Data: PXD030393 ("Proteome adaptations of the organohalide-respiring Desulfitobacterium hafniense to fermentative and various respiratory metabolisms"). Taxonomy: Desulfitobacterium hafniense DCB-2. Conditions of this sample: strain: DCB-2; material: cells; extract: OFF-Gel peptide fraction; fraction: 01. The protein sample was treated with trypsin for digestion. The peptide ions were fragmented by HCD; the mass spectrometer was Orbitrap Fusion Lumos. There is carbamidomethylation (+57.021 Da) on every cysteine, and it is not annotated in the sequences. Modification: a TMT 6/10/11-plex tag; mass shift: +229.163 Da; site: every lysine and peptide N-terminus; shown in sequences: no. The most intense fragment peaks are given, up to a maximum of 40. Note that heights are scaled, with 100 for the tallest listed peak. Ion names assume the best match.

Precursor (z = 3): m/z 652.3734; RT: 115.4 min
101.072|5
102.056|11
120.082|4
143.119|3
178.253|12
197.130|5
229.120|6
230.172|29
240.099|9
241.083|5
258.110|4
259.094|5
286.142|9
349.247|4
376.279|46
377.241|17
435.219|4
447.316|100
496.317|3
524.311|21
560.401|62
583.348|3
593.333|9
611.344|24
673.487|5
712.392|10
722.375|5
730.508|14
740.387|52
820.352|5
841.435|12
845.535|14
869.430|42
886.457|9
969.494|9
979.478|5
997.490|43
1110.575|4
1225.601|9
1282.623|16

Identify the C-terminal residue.
Lysine, i.e. K.

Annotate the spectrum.
376.279: y1, 447.316: y2, 560.401: y3, 673.487: y4, 730.508: y5, 845.535: y6, 377.241: b1, 524.311: b2, 611.344: b3, 740.387: b4, 869.430: b5, 997.490: b6, 1110.575: b7, 1225.601: b8, 1282.623: b9, 593.333: b3-18, 722.375: b4-18, 979.478: b6-18, 349.247: a1, 496.317: a2, 583.348: a3, 712.392: a4, 841.435: a5, 969.494: a6, 229.120: internal-LN(deam), 240.099: internal-EQ-18, 241.083: internal-EE-18, 258.110: internal-EQ, 259.094: internal-EE, 286.142: internal-LN(deam)G, 101.072: Q immonium, 102.056: E immonium, 120.082: F immonium, 230.172: intact tag

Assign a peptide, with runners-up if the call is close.
FFSEEQLN(deam)GLIAK (99%)

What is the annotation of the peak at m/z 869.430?
The identity of the m/z 869.430 peak is b5: the first 5 residues (FFSEE), charge 1+.

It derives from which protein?
Aspartate--tRNA(Asp/Asn) ligase (aspS, B8FQR6), residues 371 to 383.

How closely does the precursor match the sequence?
By calculation the m/z is 652.3679, which means an error of +8.5 ppm.